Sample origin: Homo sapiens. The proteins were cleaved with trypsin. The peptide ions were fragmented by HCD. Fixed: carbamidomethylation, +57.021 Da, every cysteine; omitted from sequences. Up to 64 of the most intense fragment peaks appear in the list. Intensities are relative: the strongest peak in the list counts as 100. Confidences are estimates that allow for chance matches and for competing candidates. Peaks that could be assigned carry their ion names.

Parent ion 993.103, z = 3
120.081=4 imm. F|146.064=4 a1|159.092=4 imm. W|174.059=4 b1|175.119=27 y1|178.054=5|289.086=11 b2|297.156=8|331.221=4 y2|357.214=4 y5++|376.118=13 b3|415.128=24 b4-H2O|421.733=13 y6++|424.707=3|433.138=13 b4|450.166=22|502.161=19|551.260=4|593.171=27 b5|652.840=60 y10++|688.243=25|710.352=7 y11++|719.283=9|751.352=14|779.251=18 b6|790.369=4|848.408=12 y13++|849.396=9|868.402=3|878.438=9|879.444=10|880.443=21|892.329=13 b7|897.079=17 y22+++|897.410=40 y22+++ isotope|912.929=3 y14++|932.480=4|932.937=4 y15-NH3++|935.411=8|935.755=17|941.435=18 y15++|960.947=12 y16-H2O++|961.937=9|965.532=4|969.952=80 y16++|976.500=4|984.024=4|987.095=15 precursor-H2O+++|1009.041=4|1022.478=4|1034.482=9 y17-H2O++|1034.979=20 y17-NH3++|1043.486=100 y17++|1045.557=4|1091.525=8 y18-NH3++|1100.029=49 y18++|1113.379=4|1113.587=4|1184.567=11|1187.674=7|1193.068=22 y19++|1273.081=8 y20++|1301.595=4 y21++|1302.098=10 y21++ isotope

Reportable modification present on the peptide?
Yes, modified as follows: acetylation on the N-terminus.

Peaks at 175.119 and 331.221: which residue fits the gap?
That is a gap of 156.102, so it matches arginine (R) (residue mass 156.101).

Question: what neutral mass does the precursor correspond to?
2976.287 Da, from (m/z − 1.00728) × 3.

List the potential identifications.
1) [Acetyl]-MDSGCWLFGGEFEDSVFEERPERR - 99%